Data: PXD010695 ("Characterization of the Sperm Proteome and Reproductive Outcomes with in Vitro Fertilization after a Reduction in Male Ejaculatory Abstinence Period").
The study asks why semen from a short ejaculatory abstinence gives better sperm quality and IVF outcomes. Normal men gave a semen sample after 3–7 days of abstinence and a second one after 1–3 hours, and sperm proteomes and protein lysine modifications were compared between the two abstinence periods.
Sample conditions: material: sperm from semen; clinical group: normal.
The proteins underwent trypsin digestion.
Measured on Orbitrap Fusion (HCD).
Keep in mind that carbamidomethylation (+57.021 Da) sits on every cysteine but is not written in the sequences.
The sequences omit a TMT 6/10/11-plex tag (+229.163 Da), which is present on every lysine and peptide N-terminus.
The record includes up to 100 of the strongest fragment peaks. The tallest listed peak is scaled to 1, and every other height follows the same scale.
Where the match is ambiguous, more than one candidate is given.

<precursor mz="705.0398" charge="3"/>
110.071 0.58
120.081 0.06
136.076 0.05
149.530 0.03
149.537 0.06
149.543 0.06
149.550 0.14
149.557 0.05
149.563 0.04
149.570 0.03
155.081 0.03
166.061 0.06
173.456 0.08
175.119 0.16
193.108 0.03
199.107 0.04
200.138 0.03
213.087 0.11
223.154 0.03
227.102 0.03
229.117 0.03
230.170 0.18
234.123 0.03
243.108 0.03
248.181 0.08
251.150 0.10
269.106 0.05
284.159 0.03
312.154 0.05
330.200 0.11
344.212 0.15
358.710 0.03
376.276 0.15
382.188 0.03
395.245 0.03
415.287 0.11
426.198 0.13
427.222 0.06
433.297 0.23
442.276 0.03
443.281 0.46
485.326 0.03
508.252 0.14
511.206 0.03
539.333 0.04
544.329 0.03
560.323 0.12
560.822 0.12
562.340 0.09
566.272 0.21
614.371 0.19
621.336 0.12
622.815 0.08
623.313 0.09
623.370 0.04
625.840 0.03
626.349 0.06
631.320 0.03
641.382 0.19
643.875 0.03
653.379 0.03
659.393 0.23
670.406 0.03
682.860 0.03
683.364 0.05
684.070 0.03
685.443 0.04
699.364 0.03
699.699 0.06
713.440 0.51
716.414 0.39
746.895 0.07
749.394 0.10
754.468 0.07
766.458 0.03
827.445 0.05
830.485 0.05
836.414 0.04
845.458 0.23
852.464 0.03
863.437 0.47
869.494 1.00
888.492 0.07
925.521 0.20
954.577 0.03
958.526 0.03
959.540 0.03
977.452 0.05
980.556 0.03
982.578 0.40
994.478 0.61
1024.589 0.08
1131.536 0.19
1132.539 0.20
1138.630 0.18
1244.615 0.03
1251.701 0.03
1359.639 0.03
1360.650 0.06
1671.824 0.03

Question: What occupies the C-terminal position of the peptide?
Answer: R, arginine.

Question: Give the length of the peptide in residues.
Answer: Length: 16 residues.

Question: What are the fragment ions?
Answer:
* 175.119 = y1 +R
* 508.252 = y4 +GFE
* 621.336 = y5 +I
* 749.394 = y6 +Q
* 863.437 = y7 +N
* 994.478 = y8 +M
* 1131.536 = y9 +H
* 566.272 = y9 2+
* 1244.615 = y10 +I
* 622.815 = y10 2+
* 1359.639 = y11 +D
* 344.212 = b1 +N
* 443.281 = b2 +V
* 641.382 = b4 +PT
* 754.468 = b5 +I
* 869.494 = b6 +D
* 982.578 = b7 +I
* 560.323 = b8 2+ +H
* 625.840 = b9 2+ +M
* 682.860 = b10 2+ +N
* 746.895 = b11 2+ +Q
* 977.452 = y8-NH3
* 623.370 = b4-H2O
* 852.464 = b6-NH3
* 415.287 = a2
* 954.577 = a7
* 699.364 = parent-NH3 3+
* 199.107 = int(PT)
* 223.154 = int(IH-CO)
* 229.117 = int(ID)
* 243.108 = int(NQ)
* 251.150 = int(IH)
* 269.106 = int(HM)
* 382.188 = int(IHM)
* 427.222 = int(PTID)
* 511.206 = int(HMNQ)
* 110.071 = imm H
* 120.081 = imm F
* 230.170 = tag ion
* 560.822 = b8 2+ iso1
* 623.313 = y10 2+ iso1
* 683.364 = b10 2+ iso1
* 699.699 = parent-NH3 3+ iso1
* 1132.539 = y9 iso1

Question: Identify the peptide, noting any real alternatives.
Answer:
1. NVPTIDIHMNQIGFER: 99%

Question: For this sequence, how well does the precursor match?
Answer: Theoretical m/z = 705.0402, thus error = -0.6 ppm.

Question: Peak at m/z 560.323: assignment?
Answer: Assignment for m/z 560.323: b8 2+, i.e. the first 8 residues (NVPTIDIH), charge 2+.